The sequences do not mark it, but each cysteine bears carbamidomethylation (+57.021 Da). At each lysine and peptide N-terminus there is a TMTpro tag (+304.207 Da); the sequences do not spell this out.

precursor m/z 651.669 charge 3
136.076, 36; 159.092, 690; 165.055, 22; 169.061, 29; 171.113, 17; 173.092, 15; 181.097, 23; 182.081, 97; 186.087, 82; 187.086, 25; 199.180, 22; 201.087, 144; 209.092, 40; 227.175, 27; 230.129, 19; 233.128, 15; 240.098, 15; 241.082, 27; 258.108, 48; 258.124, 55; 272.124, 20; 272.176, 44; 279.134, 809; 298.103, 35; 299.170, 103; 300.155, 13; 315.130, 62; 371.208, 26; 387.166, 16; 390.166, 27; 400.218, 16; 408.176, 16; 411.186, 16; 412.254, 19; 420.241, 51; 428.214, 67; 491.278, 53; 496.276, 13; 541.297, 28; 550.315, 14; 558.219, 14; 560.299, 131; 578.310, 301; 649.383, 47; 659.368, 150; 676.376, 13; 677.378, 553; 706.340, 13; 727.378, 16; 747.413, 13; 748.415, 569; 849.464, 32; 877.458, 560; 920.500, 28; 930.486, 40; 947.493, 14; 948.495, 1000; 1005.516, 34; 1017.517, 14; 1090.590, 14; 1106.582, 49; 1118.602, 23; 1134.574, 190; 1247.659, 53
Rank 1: DASVAEAWLLGQEPY (99%)
Formula: C83[13C]7H134N18[15N]2O28
Theoretical neutral mass: 1951.9852 Da
Bond coverage: 12 of 14
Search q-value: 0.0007
Protein match: Spectrin beta chain (Sptbn1, A6JQC5)
Residues: 2025-2039
Stretches of unproven order: L10-Q12
What each peak is:
948.495: b7
279.134: y2
159.092: immonium W
748.415: b5
877.458: b6
677.378: b4
578.310: b3
1134.574: b8
659.368: b4-H2O
201.087: int. AE
560.299: b3-H2O
299.170: int. LGQ
182.081: y1
186.087: int. GQ
428.214: int. LGQE
315.130: int. GQE
258.124: int. AW
1247.659: b9
491.278: b2
420.241: b1
1106.582: a8
258.108: int. QE
649.383: a4
930.486: b7-H2O
136.076: immonium Y
849.464: a6
920.500: a7
227.175: int. LL
390.166: y3-H2O
371.208: int. AWL
199.180: int. LL-CO
272.124: int. AEA
412.254: int. LLGQ
230.129: int. AW-CO
171.113: int. VA
408.176: y3
387.166: int. EAW
240.098: int. QE-H2O
173.092: int. AE-CO
550.315: a3
706.340: y6
300.155: int. VAE

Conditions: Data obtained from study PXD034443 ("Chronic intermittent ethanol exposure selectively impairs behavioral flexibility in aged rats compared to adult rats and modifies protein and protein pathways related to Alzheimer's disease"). Origin (species): Rattus norvegicus. For digestion, trypsin was used. Which instrument? Q Exactive HF.